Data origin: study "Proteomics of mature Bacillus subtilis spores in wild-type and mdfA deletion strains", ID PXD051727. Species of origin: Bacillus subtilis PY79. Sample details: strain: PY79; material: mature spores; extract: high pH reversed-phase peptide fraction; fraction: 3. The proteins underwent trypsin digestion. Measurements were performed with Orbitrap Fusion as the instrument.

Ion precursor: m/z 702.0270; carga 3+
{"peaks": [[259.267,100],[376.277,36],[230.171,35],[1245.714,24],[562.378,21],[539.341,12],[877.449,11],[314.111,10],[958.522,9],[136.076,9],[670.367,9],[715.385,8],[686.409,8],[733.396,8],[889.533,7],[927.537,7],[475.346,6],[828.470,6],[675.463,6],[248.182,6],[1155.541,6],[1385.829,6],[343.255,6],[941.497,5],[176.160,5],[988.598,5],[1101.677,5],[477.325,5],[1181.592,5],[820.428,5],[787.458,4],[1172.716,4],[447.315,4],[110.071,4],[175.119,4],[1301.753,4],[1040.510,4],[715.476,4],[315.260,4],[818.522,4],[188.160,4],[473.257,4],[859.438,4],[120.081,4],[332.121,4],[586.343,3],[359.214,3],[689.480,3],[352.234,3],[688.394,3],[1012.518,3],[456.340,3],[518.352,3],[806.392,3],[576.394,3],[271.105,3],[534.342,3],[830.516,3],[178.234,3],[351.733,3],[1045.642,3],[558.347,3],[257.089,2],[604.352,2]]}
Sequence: [+229.1629]-ISSSESGYDNC[+57.0215]ISVK[+229.1629]
Confidence: 99%
Modified residues: a TMT 6/10/11-plex tag on the N-terminus, carbamidomethylation on C11 and a TMT 6/10/11-plex tag on K15; Molecular formula: C83[13C]8H148N20[15N]2O32S; Monoisotopic mass: 2103.0560 Da; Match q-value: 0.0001; Precursor neutral mass: 2103.059 Da; Residues the ladder does not order: N10-C11
Peak identities:
Y immonium: 136.076
whole tag: 230.171
a1: 315.260
b1: 343.255
y1: 376.277
y2: 475.346
y3: 562.378
b4-H2O: 586.343
b4: 604.352
y4: 675.463
b5-H2O: 715.385
b5: 733.396
b6: 820.428
b7-H2O: 859.438
b7: 877.449
a8: 1012.518
b8: 1040.510
b9: 1155.541